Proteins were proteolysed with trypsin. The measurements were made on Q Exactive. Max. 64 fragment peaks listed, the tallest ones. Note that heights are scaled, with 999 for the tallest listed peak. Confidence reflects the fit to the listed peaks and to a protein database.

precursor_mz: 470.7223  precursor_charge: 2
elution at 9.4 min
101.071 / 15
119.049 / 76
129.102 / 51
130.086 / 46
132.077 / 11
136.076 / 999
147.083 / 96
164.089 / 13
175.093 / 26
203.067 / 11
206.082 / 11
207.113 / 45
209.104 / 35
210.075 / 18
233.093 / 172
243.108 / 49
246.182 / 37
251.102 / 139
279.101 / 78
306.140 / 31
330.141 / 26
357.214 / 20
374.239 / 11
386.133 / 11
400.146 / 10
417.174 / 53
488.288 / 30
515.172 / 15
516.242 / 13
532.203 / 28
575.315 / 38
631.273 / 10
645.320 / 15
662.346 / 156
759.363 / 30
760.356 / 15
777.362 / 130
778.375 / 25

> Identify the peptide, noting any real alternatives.
YDSSNQVK
Reliability: confident, 99%

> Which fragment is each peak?
101.071 -> imm Q, 129.102 -> y1-H2O, 130.086 -> y1-NH3, 136.076 -> imm Y, 203.067 -> DS internal, 243.108 -> NQ internal, 246.182 -> y2, 251.102 -> a2, 279.101 -> b2, 330.141 -> SNQ internal, 357.214 -> y3-NH3, 374.239 -> y3, 417.174 -> SSNQ internal, 488.288 -> y4, 575.315 -> y5, 645.320 -> y6-NH3, 662.346 -> y6, 759.363 -> y7-H2O, 760.356 -> y7-NH3, 777.362 -> y7